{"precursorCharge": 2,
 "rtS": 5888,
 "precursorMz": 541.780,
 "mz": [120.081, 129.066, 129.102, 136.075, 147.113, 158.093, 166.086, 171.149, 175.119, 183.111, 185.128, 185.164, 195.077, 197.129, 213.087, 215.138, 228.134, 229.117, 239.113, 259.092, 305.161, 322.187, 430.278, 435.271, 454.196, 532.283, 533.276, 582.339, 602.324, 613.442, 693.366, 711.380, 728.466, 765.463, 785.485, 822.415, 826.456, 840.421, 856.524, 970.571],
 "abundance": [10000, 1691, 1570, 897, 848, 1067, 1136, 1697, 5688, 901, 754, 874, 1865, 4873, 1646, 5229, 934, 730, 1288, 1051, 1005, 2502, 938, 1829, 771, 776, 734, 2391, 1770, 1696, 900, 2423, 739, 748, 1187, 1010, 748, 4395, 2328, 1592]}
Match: EIEEFLFR
Reliability: 99%
Formula: C51H75N11O15 | Calculated mass: 1081.5444 Da | Explained intensity: 52% | Backbone bonds with an ion: 6 of 7 | Species: Cupriavidus metallidurans | Residues whose order the peaks leave open: E1-I2
Ion assignments: 120.081 -> imm. F; 175.119 -> y1; 215.138 -> a2; 840.421 -> y6; 322.187 -> y2; 711.380 -> y5; 582.339 -> y4; 435.271 -> y3; 158.093 -> y1-NH3; 259.092 -> internal-EE; 822.415 -> y6-H2O; 305.161 -> y2-NH3; 693.366 -> y5-H2O
Probably co-isolated: INAGDILVLR [z=2] - 228.134 -> b2; 613.442 -> y5; 728.466 -> y6; 785.485 -> y7; 856.524 -> y8; 970.571 -> y9

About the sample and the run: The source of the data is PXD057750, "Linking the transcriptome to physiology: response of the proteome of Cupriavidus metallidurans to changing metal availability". Derived from Cupriavidus metallidurans CH34. Recorded for this sample: medium: Tris-buffered mineral salt medium with sodium gluconate. Protein digestion was performed with trypsin. Fragmentation was carried out by HCD, with Orbitrap Exploris 480 as the instrument.